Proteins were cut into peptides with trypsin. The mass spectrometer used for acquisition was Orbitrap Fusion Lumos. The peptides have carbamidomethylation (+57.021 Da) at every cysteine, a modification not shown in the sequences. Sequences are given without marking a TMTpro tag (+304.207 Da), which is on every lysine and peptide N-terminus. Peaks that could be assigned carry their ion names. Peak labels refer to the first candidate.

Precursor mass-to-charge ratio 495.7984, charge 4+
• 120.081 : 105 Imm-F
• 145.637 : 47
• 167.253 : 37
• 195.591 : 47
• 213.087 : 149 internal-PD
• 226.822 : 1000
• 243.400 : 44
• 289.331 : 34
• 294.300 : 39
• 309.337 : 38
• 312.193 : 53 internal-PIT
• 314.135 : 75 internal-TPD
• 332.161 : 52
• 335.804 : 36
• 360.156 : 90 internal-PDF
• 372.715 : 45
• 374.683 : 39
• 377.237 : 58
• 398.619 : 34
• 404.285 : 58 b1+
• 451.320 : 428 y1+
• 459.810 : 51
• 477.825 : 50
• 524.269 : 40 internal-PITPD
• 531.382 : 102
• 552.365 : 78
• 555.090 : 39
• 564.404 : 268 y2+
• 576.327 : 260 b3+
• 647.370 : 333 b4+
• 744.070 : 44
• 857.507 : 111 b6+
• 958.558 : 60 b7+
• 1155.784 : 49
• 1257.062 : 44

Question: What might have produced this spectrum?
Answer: VGDAPITPDFVLK
ID confidence: 99%
Other candidates: none

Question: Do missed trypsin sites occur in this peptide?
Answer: Count: 0.